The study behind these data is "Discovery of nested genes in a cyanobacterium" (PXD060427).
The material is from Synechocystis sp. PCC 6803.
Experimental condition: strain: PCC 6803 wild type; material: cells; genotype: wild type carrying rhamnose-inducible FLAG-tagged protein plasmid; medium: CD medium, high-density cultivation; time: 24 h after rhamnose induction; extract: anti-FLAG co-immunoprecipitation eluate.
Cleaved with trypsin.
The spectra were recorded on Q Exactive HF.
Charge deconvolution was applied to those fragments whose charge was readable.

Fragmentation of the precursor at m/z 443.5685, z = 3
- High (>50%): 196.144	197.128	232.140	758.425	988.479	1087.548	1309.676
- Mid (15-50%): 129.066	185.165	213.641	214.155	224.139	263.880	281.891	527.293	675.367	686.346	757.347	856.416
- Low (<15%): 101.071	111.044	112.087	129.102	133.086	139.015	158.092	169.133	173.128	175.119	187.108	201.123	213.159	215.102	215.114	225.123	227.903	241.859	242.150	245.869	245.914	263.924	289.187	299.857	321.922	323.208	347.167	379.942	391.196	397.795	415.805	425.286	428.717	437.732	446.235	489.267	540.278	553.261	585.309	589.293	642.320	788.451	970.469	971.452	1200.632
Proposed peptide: QIVDDGVRVDGR
Confidence: 99%
Other contenders: none found
Mass error: -0.6 ppm; Explained intensity: 48%; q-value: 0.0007; Species: Synechocystis sp.; Stretches of unproven order: G6-R8
Annotation:
232.14  y2
1087.55  y10
758.43  y7
988.48  y9
214.16  a2
185.17  internal IV-CO
224.14  b2-H2O
553.26  b5-H2O
585.31  y5-NH3
175.12  y1
540.28  b10-H2O²⁺
1200.63  y11
215.10  internal VD
213.16  internal IV
101.07  a1
225.12  b2-NH3
446.24  y4
323.21  b3-H2O
242.15  b2
112.09  immonium R-NH3
347.17  y3
215.11  y2-NH3
971.45  y9-NH3
187.11  internal VD-CO
970.47  y9-H2O
158.09  y1-NH3
428.72  y8-NH3²⁺